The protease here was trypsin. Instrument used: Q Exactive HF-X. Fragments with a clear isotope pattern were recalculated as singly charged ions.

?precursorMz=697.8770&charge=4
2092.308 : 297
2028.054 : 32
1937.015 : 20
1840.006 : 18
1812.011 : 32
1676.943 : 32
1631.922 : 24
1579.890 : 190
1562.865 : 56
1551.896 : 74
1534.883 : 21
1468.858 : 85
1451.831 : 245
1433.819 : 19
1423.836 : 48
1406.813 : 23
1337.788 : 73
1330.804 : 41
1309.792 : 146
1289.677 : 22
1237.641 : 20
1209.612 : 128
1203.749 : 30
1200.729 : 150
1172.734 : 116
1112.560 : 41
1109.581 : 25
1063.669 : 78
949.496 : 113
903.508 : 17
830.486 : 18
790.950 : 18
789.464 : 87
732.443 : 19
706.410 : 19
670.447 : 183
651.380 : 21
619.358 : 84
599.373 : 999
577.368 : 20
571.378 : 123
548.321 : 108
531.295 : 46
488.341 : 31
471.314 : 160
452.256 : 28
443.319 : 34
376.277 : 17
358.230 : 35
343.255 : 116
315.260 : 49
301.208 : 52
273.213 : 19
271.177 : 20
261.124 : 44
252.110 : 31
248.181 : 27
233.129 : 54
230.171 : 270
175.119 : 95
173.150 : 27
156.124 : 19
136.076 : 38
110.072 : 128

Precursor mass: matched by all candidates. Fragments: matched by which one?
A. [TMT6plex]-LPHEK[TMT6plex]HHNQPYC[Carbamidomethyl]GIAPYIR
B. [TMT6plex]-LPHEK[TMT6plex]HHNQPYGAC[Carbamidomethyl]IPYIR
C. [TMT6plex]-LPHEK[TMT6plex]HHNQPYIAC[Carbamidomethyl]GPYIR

The answer is A. b and y ions matched: 18 for A, 15 for B and 15 for C.

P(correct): 0.99
Peaks accounted for:
110.07 → immonium H
136.08 → immonium Y
175.12 → y1+
230.17 → whole tag
271.18 → y2-NH3+
315.26 → a1+
343.26 → b1+
531.30 → y4-NH3+
548.32 → y4+
577.37 → b3+
619.36 → y5+
706.41 → b4+
732.44 → y6+
789.46 → y7+
949.50 → y8+
1063.67 → b5+
1112.56 → y9+
1172.73 → a6+
1200.73 → b6+
1209.61 → y10+
1309.79 → a7+
1337.79 → b7+
1423.84 → a8+
1433.82 → b8-H2O+
1451.83 → b8+
1551.90 → a9+
1562.87 → b9-NH3+
1579.89 → b9+
1676.94 → b10+
1812.01 → a11+
1840.01 → b11+